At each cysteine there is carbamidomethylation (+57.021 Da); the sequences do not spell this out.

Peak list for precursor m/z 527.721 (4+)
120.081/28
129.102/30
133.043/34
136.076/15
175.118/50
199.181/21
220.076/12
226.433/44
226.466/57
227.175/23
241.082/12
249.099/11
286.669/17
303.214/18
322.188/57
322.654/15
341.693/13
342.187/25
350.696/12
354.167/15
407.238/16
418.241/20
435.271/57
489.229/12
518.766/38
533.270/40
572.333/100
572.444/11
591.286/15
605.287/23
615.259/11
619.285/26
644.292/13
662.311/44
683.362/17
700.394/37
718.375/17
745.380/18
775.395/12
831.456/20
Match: CSQEDHCLTSDLEDDRK
Probability correct: 90%
Mods: only the fixed ones | Monoisotopic mass: 2106.8582 Da | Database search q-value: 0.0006 | Species: Homo sapiens
Interpreted peaks: 303.214 (y2); 418.241 (y3); 533.270 (y4); 662.311 (y5); 775.395 (y6); 489.229 (y8++); 129.102 (y1-H2O); 322.654 (y5-H2O++); 133.043 (a1); 220.076 (a2)

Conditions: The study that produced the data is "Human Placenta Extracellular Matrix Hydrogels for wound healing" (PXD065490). The sample is from Homo sapiens. Experimental condition: material: decellularized placental extracellular matrix. The peptides come from proteins digested with trypsin. Spectra were acquired on Orbitrap Exploris 480.